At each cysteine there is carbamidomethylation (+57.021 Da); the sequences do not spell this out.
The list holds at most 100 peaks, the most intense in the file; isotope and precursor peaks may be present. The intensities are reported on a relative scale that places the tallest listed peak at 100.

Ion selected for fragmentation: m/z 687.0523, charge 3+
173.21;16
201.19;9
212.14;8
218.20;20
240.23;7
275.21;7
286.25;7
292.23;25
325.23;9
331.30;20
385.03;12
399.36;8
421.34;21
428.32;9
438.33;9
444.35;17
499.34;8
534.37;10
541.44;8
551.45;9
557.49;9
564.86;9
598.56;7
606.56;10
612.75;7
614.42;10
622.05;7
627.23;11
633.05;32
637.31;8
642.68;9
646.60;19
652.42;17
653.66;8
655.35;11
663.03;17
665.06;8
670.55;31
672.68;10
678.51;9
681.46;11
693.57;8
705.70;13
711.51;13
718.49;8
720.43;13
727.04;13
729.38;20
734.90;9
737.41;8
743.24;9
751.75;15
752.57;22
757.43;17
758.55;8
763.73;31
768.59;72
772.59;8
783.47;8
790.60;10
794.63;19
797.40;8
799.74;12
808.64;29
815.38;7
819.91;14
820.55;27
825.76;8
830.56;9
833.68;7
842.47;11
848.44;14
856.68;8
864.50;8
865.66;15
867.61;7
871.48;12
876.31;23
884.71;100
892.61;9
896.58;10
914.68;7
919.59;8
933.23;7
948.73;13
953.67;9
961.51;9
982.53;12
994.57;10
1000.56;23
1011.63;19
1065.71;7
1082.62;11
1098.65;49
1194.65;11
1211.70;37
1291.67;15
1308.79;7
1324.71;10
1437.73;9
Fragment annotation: 201.19 is y2-NH3+ | 218.20 is y2+ | 275.21 is b2-NH3+ | 292.23 is b2+ | 331.30 is y3+ | 385.03 is y7++ | 421.34 is b3+ | 444.35 is y4+ | 534.37 is b4+ | 557.49 is y5+ | 606.56 is y11++ | 633.05 is y17+++ | 637.31 is b11-H2O++ | 646.60 is b11++ | 670.55 is y12++ | 720.43 is b6+ | 734.90 is y13++ | 763.73 is y14++ | 768.59 is y7+ | 808.64 is b14++ | 848.44 is b7+ | 884.71 is y16++ | 961.51 is b8+ | 994.57 is y9-NH3+ | 1011.63 is y9+ | 1098.65 is y10+ | 1211.70 is y11+ | 1291.67 is b11+
Top hit: YKELGEKLSQDPNIIIAK
Probability correct: 99%
Alternative assignments: none found
Mods: none
Formula: C93H155N23O29
Calculated monoisotopic mass: 2058.1361 Da
Precursor mass error: -0.5 ppm
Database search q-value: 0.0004
Observed mass: 2058.135 Da
Stretches of unproven order: Q10-D11, P12-N13, A17-K18

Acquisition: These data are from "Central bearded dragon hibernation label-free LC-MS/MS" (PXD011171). Material from Pogona vitticeps was analysed. The digesting enzyme was trypsin. Spectrometer: Orbitrap Fusion Lumos. Fragment m/z values are accurate only to about 0.5.